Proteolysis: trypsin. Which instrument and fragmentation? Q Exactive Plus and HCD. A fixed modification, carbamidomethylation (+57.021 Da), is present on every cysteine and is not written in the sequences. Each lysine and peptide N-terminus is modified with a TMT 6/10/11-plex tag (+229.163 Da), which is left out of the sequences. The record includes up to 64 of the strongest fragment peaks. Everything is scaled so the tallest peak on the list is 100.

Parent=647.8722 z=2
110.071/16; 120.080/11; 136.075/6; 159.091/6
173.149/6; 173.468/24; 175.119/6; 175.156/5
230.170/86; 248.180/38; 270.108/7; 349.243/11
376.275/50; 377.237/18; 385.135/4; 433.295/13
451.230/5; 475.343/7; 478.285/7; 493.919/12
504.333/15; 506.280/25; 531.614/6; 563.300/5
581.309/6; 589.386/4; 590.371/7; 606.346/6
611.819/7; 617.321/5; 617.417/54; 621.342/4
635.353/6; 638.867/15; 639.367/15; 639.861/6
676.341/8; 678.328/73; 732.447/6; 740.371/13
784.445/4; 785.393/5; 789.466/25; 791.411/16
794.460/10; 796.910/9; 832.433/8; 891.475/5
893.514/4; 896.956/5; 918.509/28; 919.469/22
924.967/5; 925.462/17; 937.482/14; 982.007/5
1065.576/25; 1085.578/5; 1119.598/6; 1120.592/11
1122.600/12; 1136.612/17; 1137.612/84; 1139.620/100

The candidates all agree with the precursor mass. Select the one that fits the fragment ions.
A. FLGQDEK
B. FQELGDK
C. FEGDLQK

(C)

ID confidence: near certain, 99%
Fragment annotation: 230.17 is tag ion; 678.33 is b4; 617.42 is y3; 376.28 is y1; 918.51 is y6; 506.28 is b2; 789.47 is y5; 919.47 is b6; 377.24 is b1; 791.41 is b5; 639.37 is parent-H2O 2+ isotope; 638.87 is parent-H2O 2+; 504.33 is y2; 120.08 is Imm-F; 349.24 is a1; 478.29 is a2; 732.45 is y4; 563.30 is b3; 891.48 is a6